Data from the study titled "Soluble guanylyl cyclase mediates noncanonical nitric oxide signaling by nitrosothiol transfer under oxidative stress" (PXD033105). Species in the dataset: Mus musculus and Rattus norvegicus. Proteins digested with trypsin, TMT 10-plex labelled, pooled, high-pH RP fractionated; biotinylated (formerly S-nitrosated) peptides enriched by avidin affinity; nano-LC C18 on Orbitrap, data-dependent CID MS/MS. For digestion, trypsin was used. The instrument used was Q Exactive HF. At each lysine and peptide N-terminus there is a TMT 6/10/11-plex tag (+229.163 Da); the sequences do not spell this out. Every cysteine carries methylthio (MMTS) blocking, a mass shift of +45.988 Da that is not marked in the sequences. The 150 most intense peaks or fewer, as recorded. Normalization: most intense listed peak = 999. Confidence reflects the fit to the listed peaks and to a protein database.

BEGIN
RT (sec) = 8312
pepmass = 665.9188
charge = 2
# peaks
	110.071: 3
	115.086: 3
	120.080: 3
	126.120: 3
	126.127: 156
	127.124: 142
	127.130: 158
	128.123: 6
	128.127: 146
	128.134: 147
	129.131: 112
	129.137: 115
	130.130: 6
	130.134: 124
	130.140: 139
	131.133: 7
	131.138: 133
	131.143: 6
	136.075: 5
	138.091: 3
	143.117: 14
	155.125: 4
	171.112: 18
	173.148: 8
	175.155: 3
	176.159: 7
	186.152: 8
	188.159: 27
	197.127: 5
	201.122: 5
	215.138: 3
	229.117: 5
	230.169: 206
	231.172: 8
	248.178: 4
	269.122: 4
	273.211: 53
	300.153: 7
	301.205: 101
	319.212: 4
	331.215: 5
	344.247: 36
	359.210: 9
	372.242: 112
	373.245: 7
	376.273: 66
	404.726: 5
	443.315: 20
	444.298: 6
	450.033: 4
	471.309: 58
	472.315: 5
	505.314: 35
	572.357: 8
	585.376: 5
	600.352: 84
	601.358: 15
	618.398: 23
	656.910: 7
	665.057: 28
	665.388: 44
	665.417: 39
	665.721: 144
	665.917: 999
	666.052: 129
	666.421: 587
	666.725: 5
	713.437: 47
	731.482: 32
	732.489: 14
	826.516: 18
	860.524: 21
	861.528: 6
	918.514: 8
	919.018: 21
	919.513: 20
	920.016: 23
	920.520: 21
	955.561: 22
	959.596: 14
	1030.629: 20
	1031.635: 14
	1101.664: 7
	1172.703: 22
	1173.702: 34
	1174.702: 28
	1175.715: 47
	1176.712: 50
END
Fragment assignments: reporter at 126.12, reporter at 126.13, reporter at 127.12, reporter at 127.13, reporter at 128.12, reporter at 128.13, reporter at 128.13, reporter at 129.13, reporter at 129.14, reporter at 130.13, reporter at 130.13, reporter at 130.14, reporter at 131.13, reporter at 131.14, reporter at 131.14, int AV-CO at 143.12, int AV at 171.11, int VE-CO at 201.12, int VE at 229.12, cleaved tag at 230.17, cleaved tag M+1 at 231.17, a1 at 273.21, int AVE at 300.15, b1 at 301.21, a2 at 344.25, b2 at 372.24, b2 M+1 at 373.25, y1 at 376.27, a3 at 443.32, b3 at 471.31, b3 M+1 at 472.32, y2 at 505.31, a4 at 572.36, b4 at 600.35, b4 M+1 at 601.36, y3 at 618.40, p-H2O^2 at 656.91, p^2 at 665.92, p^2 M+1 at 666.42, b5 at 713.44, y4 at 731.48, y4 M+1 at 732.49, b6 at 826.52, y5 at 860.52, y5 M+1 at 861.53, b7 at 955.56, y6 at 959.60, y7 at 1030.63, y7 M+1 at 1031.64
Rank 1: AAVELIEK (99%)
Mods: only the fixed ones
Molecular formula: C55[13C]8H109N11[15N]2O17
Error: -3.2 ppm
Share of listed intensity explained: 84%
Bond coverage: 7 of 7
From protein: Monofunctional C1-tetrahydrofolate synthase, mitochondrial (Mthfd1l, B2GUZ3)
Residues: 205-212
Taxon: Rattus norvegicus
Observed mass: 1329.823 Da
Order not shown by the fragments: none